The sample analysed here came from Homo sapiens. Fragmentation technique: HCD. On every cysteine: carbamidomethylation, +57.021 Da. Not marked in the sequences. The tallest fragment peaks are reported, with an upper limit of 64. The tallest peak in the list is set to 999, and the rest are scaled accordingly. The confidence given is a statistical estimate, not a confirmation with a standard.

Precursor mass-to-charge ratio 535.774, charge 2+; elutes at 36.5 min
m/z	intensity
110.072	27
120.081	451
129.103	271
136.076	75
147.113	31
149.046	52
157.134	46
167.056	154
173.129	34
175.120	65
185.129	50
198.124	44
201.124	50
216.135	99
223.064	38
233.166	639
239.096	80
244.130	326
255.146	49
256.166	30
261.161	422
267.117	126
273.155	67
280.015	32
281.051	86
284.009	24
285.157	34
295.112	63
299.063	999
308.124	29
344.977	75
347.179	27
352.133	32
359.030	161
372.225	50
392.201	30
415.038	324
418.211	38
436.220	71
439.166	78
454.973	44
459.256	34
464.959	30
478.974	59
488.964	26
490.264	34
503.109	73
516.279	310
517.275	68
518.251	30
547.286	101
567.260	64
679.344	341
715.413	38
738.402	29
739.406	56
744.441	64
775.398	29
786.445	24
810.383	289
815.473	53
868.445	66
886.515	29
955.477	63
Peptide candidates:
1. FLMYGSKPQ (near certain, 99%)
Intensity explained: 49%; Bonds covered: 6 of 8; Species: Homo sapiens; Neutral mass: 1069.533 Da; Order not fixed by the main ion series: F1-L2, P8-Q9
Marked peaks: 120.081 [immonium F], 136.076 [immonium Y], 198.124 [internal SK-H2O], 216.135 [internal SK], 233.166 [a2], 244.130 [y2], 255.146 [internal GSK-H2O], 261.161 [b2], 267.117 [internal MY-CO], 273.155 [internal GSK], 295.112 [internal MY], 308.124 [internal YGS], 352.133 [internal MYG], 372.225 [y3], 392.201 [b3], 436.220 [internal YGSK], 439.166 [internal MYGS], 459.256 [y4], 516.279 [y5], 679.344 [y6], 810.383 [y7]